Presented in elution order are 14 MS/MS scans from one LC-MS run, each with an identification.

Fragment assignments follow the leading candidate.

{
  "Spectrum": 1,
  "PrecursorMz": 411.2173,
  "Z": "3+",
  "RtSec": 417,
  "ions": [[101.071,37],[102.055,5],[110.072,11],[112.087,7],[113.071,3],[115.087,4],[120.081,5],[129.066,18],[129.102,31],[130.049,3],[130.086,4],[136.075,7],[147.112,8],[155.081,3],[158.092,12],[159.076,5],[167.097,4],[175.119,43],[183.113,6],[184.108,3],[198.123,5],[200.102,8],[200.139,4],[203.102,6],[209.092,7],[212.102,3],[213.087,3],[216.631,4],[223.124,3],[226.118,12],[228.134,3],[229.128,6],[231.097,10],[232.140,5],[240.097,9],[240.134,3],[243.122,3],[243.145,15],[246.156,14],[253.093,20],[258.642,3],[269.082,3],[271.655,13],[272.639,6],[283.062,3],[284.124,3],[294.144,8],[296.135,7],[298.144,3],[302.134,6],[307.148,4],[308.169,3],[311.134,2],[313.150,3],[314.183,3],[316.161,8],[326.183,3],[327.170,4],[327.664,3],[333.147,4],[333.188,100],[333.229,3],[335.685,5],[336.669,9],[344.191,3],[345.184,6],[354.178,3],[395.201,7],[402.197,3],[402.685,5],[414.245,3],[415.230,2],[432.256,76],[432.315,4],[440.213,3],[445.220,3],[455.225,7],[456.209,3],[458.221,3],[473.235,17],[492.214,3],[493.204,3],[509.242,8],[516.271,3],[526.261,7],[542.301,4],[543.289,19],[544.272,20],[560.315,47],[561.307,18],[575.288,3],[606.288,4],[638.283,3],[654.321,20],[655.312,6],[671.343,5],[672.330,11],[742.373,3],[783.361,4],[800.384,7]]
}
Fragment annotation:
y1 +R 175.12
y2 +A 246.16
y3 +S 333.19
y3++ 167.10
y4 +V 432.26
y4++ 216.63
y5 +Q 560.32
b2 +NK 243.15
b3 +T 344.19
b4 +E 473.24
b5 +A 544.27
b5++ 272.64
b6 +Q 672.33
b6++ 336.67
b7 +Q 800.38
y1-NH3 158.09
y2-NH3 229.13
y3-NH3 316.16
y4-H2O 414.25
y4-NH3 415.23
y5-H2O 542.30
y5-NH3 543.29
y5-H2O++ 271.66
y6-NH3 671.34
y6-H2O++ 335.69
b2-NH3 226.12
b2-H2O++ 113.07
b3-H2O 326.18
b3-NH3 327.17
b4-H2O 455.23
b4-NH3 456.21
b5-H2O 526.26
b6-H2O 654.32
b6-H2O++ 327.66
b7-NH3 783.36
int(SA) 159.08
int(AQ) 200.10
int(QV-CO) 200.14
int(TE-CO) 203.10
int(TE-H2O) 213.09
int(QV) 228.13
int(TE) 231.10
int(TEA-H2O) 284.12
int(TEA) 302.13
immonium Q 101.07
immonium E 102.06
immonium R-NH3 112.09
Peptide matches:
  NKTEAQQVSAR: 98%

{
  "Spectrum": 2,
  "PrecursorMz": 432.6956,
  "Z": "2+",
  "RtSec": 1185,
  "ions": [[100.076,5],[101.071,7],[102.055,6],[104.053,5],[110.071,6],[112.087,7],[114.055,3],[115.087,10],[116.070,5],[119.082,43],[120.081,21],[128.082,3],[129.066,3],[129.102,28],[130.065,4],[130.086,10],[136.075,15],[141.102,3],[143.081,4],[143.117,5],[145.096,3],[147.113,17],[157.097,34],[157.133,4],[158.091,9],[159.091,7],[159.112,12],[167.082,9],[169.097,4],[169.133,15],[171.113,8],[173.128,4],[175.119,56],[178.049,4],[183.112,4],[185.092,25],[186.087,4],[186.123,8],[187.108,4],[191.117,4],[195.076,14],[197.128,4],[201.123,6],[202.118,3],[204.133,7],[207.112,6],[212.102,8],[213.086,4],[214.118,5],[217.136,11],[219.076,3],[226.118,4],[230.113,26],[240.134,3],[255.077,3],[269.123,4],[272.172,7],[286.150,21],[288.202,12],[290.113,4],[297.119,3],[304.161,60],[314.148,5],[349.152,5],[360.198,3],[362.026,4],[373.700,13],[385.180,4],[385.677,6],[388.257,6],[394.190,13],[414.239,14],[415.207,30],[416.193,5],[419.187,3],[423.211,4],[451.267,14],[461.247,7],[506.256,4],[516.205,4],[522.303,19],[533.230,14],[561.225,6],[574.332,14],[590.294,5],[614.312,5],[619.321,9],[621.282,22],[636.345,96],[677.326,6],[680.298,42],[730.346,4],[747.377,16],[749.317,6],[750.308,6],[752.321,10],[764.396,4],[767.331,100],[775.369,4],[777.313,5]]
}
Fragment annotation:
y1 +R 175.12
y2 +E 304.16
y3 +D 419.19
y4 +N 533.23
y5 +F 680.30
y6 +S 767.33
b2 +PS 185.09
b5 +FND 561.23
y1-NH3 158.09
y2-H2O 286.15
y4-NH3 516.21
y6-H2O 749.32
y6-NH3 750.31
b2-H2O 167.08
b3-H2O 314.15
a2 157.10
int(SFN) 349.15
immonium E 102.06
immonium R-NH3 112.09
immonium F 120.08
Peptide matches:
  PSFNDER: 99%

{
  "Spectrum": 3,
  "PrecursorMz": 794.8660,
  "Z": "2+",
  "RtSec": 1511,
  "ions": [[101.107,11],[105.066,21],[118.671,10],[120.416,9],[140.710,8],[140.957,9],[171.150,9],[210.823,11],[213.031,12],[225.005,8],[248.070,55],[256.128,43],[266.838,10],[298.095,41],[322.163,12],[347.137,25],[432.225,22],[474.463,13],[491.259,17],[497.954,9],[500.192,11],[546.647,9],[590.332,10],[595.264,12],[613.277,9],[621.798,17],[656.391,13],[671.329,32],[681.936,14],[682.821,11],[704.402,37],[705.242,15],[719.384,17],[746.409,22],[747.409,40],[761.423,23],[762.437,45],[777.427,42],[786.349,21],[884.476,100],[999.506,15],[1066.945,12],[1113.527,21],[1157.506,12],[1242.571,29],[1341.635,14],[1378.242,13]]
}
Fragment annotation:
y4 432.23
y8 884.48
y9 +D 999.51
y10 +N 1113.53
y11 +E 1242.57
y11++ 621.80
y12 +V 1341.64
y12++ 671.33
b2 +SC[Carbamidomethyl] 248.07
b3 +V 347.14
b6 +END 705.24
b10 1157.51
y9-H2O++ 491.26
y11-NH3++ 613.28
precursor-NH3++ 786.35
immonium K 101.11
Peptide matches:
  SC[Carbamidomethyl]VENDPAQRPGMK: 90%

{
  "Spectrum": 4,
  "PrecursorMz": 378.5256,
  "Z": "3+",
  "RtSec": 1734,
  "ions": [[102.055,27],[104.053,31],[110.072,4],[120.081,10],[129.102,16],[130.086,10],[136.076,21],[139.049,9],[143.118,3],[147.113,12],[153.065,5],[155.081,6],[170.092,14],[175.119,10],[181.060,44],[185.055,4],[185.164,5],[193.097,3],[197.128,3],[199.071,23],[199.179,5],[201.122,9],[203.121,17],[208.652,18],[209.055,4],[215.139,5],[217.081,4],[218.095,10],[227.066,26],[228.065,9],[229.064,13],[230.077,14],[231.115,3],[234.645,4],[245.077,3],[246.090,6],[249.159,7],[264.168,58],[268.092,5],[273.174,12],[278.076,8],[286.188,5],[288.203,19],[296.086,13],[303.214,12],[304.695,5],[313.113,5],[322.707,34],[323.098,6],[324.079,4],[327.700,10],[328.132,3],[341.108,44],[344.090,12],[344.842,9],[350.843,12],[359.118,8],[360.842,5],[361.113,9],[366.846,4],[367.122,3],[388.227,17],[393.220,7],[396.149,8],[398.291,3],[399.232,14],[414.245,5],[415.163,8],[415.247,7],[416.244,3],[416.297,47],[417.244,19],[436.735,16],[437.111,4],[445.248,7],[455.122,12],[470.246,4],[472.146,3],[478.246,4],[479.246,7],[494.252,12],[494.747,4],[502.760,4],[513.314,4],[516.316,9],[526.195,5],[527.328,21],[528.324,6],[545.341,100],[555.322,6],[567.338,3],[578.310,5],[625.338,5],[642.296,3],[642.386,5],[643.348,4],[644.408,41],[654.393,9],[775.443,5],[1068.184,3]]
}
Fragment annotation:
y1 +K 147.11
y2 +R 303.21
y3 +I 416.30
y3++ 208.65
y4 +E 545.34
y4++ 273.17
y5 +V 644.41
y5++ 322.71
y6 +M 775.44
y6++ 388.23
y7++ +N 445.25
y8++ +D 502.76
b2 +ED 245.08
b3 +N 359.12
y1-H2O 129.10
y1-NH3 130.09
y2-NH3 286.19
y4-H2O 527.33
y4-H2O++ 264.17
y7-NH3++ 436.74
y8-NH3++ 494.25
b2-H2O 227.07
b3-H2O 341.11
b4-H2O 472.15
a1 102.06
a2 217.08
int(MV-CO) 203.12
int(NM-CO) 218.10
int(DN) 230.08
int(MV) 231.12
int(NM) 246.09
int(EIR) 399.23
immonium M 104.05
Peptide matches:
  EDNMVEIRK: 99%

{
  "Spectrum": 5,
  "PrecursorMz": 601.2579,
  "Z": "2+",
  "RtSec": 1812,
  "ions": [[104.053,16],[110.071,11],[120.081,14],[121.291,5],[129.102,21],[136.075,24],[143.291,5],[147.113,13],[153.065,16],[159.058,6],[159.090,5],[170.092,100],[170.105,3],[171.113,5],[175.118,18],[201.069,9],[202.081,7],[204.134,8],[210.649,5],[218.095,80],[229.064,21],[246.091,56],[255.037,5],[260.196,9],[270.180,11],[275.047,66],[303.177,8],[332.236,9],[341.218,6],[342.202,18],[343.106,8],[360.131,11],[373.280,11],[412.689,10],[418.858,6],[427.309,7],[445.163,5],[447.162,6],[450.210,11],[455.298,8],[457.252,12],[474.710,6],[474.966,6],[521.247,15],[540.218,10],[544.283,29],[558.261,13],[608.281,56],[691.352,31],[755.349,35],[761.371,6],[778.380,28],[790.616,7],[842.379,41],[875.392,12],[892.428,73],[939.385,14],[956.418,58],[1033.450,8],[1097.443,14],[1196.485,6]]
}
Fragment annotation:
y1 +R 175.12
y2 +Q 303.18
y3 +M[Oxidation] 450.21
y4 +A 521.25
y5 +S 608.28
y6 +F 755.35
y7 +S 842.38
y8 +N 956.42
b2 +NM 246.09
b3 +N 360.13
b4 +S 447.16
y4-CH4SO 457.25
y5-CH4SO 544.28
y6-CH4SO 691.35
y7-CH4SO 778.38
y7-H2O++ 412.69
y8-CH4SO 892.43
y8-NH3 939.39
b2-NH3 229.06
b3-NH3 343.11
a2 218.10
int(NS) 202.08
immonium M 104.05
immonium F 120.08
Peptide matches:
  NMNSFSAM[Oxidation]QR: 99%

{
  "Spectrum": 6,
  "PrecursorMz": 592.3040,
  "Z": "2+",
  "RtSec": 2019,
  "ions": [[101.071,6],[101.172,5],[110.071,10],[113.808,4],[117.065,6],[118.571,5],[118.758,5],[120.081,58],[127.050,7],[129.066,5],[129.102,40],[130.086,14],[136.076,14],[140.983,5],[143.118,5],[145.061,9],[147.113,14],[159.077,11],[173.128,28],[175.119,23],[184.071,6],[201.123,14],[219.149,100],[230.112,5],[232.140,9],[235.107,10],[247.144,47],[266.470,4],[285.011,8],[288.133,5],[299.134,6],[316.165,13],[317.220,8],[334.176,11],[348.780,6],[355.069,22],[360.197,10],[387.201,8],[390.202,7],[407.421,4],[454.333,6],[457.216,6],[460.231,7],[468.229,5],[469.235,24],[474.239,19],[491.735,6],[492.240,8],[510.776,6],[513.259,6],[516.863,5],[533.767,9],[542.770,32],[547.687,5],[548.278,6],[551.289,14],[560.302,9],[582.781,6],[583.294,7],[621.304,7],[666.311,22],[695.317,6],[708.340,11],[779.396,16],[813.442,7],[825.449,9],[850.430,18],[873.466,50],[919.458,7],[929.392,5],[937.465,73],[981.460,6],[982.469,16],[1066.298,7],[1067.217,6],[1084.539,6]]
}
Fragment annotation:
y1 +K 147.11
y4 +EM[Oxidation]K 551.29
y5 +D 666.31
y6 +L 779.40
y6++ 390.20
y7 +A 850.43
y8 +S 937.47
y8++ 469.24
y9 +F 1084.54
y9++ 542.77
b2 +VF 247.14
b3 +S 334.18
y1-H2O 129.10
y1-NH3 130.09
y8-CH4SO 873.47
y8-H2O 919.46
y8-H2O++ 460.23
y9-H2O++ 533.77
b3-H2O 316.17
b4-H2O 387.20
a2 219.15
precursor-CH4SO++ 560.30
precursor-H2O++ 583.29
int(SA) 159.08
int(FS) 235.11
immonium F 120.08
Peptide matches:
  VFSALDEM[Oxidation]KK: 99%

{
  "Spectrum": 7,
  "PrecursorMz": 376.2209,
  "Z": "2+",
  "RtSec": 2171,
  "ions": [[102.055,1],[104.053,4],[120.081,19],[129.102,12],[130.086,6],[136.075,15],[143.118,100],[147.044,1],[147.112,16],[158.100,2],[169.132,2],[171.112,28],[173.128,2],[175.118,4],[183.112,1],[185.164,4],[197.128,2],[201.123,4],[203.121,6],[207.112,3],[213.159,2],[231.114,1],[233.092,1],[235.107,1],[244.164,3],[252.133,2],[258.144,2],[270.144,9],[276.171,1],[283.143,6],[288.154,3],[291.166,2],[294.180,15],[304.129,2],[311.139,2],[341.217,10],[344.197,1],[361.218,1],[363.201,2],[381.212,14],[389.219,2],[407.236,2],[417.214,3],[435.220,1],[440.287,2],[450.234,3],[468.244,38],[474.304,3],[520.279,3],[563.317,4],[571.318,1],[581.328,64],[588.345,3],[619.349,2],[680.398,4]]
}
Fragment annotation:
y1 +K 147.11
y2 +F 294.18
y3 +S 381.21
y4 +S 468.24
y5 +I 581.33
y5++ 291.17
y6 +V 680.40
b2 +AV 171.11
y1-H2O 129.10
y1-NH3 130.09
y2-H2O 276.17
y3-H2O 363.20
y4-H2O 450.23
y5-H2O 563.32
a2 143.12
int(IS-CO) 173.13
int(IS-H2O) 183.11
int(VI-CO) 185.16
int(IS) 201.12
int(SF-CO) 207.11
int(VI) 213.16
int(SF) 235.11
int(ISS-H2O) 270.14
int(ISS) 288.15
int(ISSF) 435.22
immonium F 120.08
Peptide matches:
  AVISSFK: 99%

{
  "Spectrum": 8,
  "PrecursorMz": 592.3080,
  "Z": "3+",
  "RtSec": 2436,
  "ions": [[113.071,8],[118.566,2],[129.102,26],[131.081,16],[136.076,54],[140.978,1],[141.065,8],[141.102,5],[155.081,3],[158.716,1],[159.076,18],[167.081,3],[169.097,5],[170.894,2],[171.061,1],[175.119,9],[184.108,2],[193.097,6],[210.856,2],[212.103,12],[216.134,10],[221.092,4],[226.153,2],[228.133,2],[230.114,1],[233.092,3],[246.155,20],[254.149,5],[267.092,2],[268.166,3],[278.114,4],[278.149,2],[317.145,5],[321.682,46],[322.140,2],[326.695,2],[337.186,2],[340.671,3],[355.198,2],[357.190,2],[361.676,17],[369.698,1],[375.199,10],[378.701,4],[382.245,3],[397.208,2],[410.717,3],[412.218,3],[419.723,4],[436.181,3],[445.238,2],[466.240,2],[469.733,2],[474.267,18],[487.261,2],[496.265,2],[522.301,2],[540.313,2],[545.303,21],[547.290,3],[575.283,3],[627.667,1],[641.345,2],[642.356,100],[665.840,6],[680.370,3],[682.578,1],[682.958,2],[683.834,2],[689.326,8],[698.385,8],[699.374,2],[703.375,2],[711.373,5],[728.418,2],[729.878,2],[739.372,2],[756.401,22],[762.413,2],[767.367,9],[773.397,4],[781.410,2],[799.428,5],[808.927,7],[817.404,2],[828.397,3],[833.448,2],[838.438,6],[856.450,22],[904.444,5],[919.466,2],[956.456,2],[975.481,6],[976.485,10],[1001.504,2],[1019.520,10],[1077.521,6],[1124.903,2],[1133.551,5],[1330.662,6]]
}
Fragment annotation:
y1 +R 175.12
y2 +A 246.16
y3 +E 375.20
y4 +V 474.27
y5 +A 545.30
y6 +P 642.36
y6++ 321.68
y7 +N 756.40
y7++ 378.70
y8 +Y 919.47
y9 +G 976.49
y10 +T 1077.52
y13 +PGV 1330.66
y13++ 665.84
y14++ +K 729.88
y15++ +S 773.40
y16++ +A 808.93
b2 +GT 159.08
b3 +A 230.11
b4 +S 317.15
b5 +K 445.24
b8 +PGV 698.39
b9 +T 799.43
b10 +G 856.45
b11 +Y 1019.52
b12 +N 1133.55
y3-H2O 357.19
y7-NH3 739.37
y7-H2O++ 369.70
b2-H2O 141.07
b3-H2O 212.10
b8-H2O 680.37
b9-H2O 781.41
b10-H2O 838.44
b10-H2O++ 419.72
b11-H2O 1001.50
a2 131.08
int(PA-CO) 141.10
int(PG) 155.08
int(PA) 169.10
int(GY-CO) 193.10
int(SK) 216.13
int(GY) 221.09
int(KP) 226.15
int(PGV) 254.15
int(PAV) 268.17
int(YN) 278.11
int(TGY) 322.14
int(PGVT) 355.20
int(KPGV) 382.25
int(PAVE) 397.21
int(PGVTG) 412.22
int(TGYN) 436.18
int(PGVTGY) 575.28
immonium Y 136.08
Peptide matches:
  GTASKPGVTGYNPAVEAR: 99%

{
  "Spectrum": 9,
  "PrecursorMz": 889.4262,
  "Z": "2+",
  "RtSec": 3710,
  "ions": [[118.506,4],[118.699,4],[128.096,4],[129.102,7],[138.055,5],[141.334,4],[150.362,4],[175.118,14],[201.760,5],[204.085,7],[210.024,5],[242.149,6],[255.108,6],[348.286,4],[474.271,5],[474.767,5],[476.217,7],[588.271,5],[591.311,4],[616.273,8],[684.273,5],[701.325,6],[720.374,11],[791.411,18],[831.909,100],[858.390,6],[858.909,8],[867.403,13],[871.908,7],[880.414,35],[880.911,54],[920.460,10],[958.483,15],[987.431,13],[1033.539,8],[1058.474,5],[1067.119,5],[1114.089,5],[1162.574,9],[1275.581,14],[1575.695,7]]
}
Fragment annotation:
y1 +R 175.12
y8 720.37
y9 +A 791.41
y10 +E 920.46
y11 +I 1033.54
y12 +E 1162.57
y16++ 831.91
b7 858.39
b8 +E 987.43
b9 +A 1058.47
b2-NH3 255.11
precursor-H2O++ 880.41
precursor-NH3++ 880.91
Peptide matches:
  DRTNEEIEAGGLGGGFR: 90%

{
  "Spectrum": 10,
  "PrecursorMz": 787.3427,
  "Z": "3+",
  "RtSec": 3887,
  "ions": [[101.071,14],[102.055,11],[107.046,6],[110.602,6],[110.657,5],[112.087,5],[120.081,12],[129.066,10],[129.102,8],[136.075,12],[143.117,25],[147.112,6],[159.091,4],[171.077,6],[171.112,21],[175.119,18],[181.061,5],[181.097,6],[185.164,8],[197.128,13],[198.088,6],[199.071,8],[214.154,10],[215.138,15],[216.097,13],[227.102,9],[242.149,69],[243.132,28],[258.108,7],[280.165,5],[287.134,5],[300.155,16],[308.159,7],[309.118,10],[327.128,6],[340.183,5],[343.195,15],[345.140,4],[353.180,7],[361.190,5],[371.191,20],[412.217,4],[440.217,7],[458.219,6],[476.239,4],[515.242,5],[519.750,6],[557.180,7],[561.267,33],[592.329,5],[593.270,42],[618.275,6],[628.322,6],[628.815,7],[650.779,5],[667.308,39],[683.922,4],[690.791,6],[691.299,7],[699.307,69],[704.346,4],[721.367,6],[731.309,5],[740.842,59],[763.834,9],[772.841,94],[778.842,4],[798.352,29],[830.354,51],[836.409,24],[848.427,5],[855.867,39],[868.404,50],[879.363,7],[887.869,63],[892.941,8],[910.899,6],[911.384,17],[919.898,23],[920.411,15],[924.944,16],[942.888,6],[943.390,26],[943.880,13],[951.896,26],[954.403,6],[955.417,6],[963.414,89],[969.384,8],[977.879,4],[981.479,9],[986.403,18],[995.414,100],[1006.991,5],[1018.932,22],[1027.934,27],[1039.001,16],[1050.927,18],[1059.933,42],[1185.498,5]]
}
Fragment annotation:
y1 +R 175.12
y4 +FNR 592.33
y5 +E 721.37
y5++ 361.19
y7++ +TE 476.24
y8++ +S 519.75
y9++ +M[Oxidation] 593.27
y10++ +D 650.78
y11++ +P 699.31
y12++ +F 772.84
y13++ +D 830.35
y14++ +D 887.87
y15++ +Q 951.90
y16++ +S 995.41
y17++ +E 1059.93
b2 +AG 129.07
b3 +L 242.15
b4 +E 371.19
b5 +S 458.22
y5-NH3 704.35
y9-CH4SO++ 561.27
y11-CH4SO++ 667.31
y11-NH3++ 690.79
y12-CH4SO++ 740.84
y12-H2O++ 763.83
y13-CH4SO++ 798.35
y14-CH4SO++ 855.87
y15-CH4SO++ 919.90
y15-H2O++ 942.89
y15-NH3++ 943.39
y16-CH4SO++ 963.41
y16-H2O++ 986.40
y17-CH4SO++ 1027.93
y17-H2O++ 1050.93
b4-H2O 353.18
b5-H2O 440.22
a2 101.07
a3 214.15
a4 343.20
int(GL-CO) 143.12
int(GL) 171.11
int(SQ-H2O) 198.09
int(LE-CO) 215.14
int(SQ) 216.10
int(LE) 243.13
int(GLE) 300.16
int(ESQ-H2O) 327.13
int(ESQ) 345.14
immonium E 102.06
immonium R-NH3 112.09
immonium F 120.08
Peptide matches:
  AGLESQDDFPDM[Oxidation]STEEFNRR: 99%

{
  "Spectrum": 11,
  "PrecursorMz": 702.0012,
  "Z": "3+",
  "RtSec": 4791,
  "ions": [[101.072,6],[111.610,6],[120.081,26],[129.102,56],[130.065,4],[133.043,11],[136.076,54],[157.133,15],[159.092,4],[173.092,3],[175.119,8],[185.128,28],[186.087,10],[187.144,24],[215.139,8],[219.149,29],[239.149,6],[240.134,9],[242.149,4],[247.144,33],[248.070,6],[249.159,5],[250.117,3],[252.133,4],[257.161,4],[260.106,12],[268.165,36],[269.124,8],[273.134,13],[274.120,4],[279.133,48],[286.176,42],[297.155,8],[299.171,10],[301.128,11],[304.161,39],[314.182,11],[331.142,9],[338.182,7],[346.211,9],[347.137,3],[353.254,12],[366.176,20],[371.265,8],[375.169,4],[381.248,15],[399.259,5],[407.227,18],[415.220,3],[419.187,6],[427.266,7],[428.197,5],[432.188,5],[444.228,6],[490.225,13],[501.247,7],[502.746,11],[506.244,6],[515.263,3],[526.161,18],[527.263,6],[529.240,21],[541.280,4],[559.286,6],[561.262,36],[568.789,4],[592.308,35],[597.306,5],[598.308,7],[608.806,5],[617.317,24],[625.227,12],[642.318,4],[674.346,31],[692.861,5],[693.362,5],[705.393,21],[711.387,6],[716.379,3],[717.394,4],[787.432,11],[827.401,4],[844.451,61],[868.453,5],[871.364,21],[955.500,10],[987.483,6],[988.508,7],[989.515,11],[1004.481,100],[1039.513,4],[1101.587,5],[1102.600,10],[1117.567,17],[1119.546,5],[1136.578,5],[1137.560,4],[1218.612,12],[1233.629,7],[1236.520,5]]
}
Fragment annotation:
y2 +PY 279.13
y3 +K 407.23
y5 +GQ 592.31
y6 +I 705.39
y7 +Y 868.45
y9 +GN 1039.51
y10 +P 1136.58
y10++ 568.79
y11 +P 1233.63
y11++ 617.32
b2 +FV 247.14
b3 +V 346.21
b4 +C[Carbamidomethyl] 506.24
b7 +SYD 871.36
b11 1236.52
y10-NH3 1119.55
y11-NH3++ 608.81
a2 219.15
int(PPG) 252.13
int(PGN) 269.12
int(IGQ) 299.17
int(GQK) 314.18
int(VC[Carbamidomethyl]S) 347.14
int(PPGN) 366.18
int(IGQK) 427.27
int(PGNY) 432.19
int(C[Carbamidomethyl]SYD) 526.16
int(PPGNY) 529.24
immonium Q 101.07
immonium F 120.08
immonium C(cam) 133.04
immonium Y 136.08
Peptide matches:
  FVVC[Carbamidomethyl]SYDPPGNYIGQKPY: 99%
Apparently also in the isolation window: LATIC[Carbamidomethyl]GLIAADER/2 at m/z 701.87, with y1 175.12, b2 185.13, b3 286.18, y2 304.16, b4 399.26, y3 419.19, y4 490.23, b5 559.29, y5 561.26, y6 674.35, y7 787.43, y8 844.45, y9 1004.48, y10 1117.57, y11 1218.61

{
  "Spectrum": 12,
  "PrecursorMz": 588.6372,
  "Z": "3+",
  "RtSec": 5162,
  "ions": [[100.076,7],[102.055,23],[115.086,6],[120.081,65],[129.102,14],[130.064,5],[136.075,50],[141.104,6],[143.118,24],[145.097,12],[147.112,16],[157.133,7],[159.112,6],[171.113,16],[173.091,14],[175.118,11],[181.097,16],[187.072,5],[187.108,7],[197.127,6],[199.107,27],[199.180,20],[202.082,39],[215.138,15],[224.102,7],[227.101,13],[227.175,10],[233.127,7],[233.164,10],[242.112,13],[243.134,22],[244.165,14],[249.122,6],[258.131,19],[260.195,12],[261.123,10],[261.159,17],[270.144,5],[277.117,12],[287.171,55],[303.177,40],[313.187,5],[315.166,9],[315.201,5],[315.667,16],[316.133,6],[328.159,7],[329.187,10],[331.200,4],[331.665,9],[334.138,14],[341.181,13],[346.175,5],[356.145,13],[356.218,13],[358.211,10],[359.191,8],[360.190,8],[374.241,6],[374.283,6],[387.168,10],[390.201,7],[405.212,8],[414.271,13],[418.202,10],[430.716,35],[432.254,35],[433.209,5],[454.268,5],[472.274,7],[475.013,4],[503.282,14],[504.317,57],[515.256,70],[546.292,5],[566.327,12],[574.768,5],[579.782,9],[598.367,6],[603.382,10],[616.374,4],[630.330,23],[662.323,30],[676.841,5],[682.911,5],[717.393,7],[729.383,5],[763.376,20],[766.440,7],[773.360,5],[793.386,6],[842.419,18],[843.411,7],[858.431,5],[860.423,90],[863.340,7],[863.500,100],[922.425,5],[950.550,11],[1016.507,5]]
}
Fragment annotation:
y1 +R 175.12
y3 +AG 303.18
y4 +D 418.20
y5 +P 515.26
y5++ 258.13
y6 +F 662.32
y6++ 331.67
y7 +T 763.38
y8 +P 860.42
y8++ 430.72
y10 +GV 1016.51
b2 +AT 173.09
b4 +SV 359.19
b5 +I 472.27
y8-H2O 842.42
b3-H2O 242.11
b4-H2O 341.18
b5-H2O 454.27
a2 145.10
int(FEG) 334.14
int(PTF) 346.18
int(IFE) 390.20
int(FEGV) 433.21
immonium E 102.06
immonium F 120.08
Peptide matches:
  ATSVIFEGVPTFPDAGR: 99%
Apparently also in the isolation window: SGGIPYVPFLK/2 at m/z 589.34, with y1 147.11, b3 202.08, y2 260.20, b4 315.17, y4 504.32, y5 603.38, y7 863.50

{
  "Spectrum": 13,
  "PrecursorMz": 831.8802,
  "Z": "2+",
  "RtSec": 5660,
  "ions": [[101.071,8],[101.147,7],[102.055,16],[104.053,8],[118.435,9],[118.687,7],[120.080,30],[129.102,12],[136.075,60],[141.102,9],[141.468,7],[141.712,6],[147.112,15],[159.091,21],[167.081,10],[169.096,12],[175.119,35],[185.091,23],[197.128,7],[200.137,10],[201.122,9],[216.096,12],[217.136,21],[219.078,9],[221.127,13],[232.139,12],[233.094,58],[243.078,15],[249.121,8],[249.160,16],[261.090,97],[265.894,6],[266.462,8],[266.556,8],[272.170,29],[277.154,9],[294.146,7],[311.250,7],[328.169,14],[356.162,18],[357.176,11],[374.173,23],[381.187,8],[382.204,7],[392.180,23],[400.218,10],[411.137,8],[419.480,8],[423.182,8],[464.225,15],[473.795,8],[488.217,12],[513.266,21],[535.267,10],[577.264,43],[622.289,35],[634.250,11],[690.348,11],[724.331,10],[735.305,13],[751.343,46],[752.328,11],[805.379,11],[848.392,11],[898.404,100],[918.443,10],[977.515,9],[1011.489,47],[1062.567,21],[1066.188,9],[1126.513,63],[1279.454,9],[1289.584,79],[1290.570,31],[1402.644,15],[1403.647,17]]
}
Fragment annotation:
y1 +R 175.12
y4 +TGM 464.23
y5 +A 535.27
y6 +S 622.29
y7 +E 751.34
y8 +F 898.40
y9 +L 1011.49
y10 +D 1126.51
y11 +Y 1289.58
y12 +I 1402.64
b2 +EM 261.09
b3 +I 374.17
b2-H2O 243.08
b3-H2O 356.16
b5-H2O 634.25
a1 102.06
a2 233.09
int(IY-CO) 249.16
int(IY) 277.15
int(IYD) 392.18
immonium M 104.05
immonium F 120.08
immonium Y 136.08
y12 13C 1403.65
Peptide matches:
  EMIYDLFESATGMR: 99%

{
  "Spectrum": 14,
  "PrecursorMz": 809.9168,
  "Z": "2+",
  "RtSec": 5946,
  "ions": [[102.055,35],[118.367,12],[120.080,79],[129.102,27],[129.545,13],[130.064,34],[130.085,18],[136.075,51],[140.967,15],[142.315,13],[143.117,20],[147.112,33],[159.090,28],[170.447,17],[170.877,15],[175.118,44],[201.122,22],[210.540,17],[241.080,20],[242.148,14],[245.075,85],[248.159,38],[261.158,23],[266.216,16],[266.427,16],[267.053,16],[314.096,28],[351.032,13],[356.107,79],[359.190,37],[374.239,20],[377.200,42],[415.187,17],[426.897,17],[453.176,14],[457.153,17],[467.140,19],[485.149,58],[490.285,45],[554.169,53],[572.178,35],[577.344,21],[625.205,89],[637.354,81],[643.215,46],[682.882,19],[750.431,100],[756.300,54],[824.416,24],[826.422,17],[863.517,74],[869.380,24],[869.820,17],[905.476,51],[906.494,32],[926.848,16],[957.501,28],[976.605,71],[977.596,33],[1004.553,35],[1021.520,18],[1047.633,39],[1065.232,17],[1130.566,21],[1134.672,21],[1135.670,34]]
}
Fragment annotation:
y1 +K 147.11
y2 +T 248.16
y3 +E 377.20
y4 +L 490.29
y5 +F 637.35
y6 +L 750.43
y7 +L 863.52
y8 +L 976.61
y9 +A 1047.63
y10 +S 1134.67
b2 +[Gln->pyro-Glu]-QE 241.08
b3 +D 356.11
b4 +E 485.15
b5 +S 572.18
b6 +A 643.22
b7 +L 756.30
b8 +L 869.38
y1-H2O 129.10
y1-NH3 130.09
y3-H2O 359.19
b4-H2O 467.14
b5-H2O 554.17
b6-H2O 625.21
a4 457.15
int(ED) 245.08
int(LF) 261.16
int(LLF) 374.24
immonium E 102.06
immonium F 120.08
Peptide matches:
  [Gln->pyro-Glu]-QEDESALLLFLETK: 99%

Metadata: Taxon: Marchantia polymorpha. Conditions of this sample: run type: fraction series; material: thallus with rhizoids; pooled conditions: Tak-1, Tak-2, Mpfer-1, Mpmri-1; extract: strong cation exchange fractionation; fraction: SCX fraction 7. Digestion enzyme: trypsin. Spectra from Q Exactive Plus, fragmentation method HCD.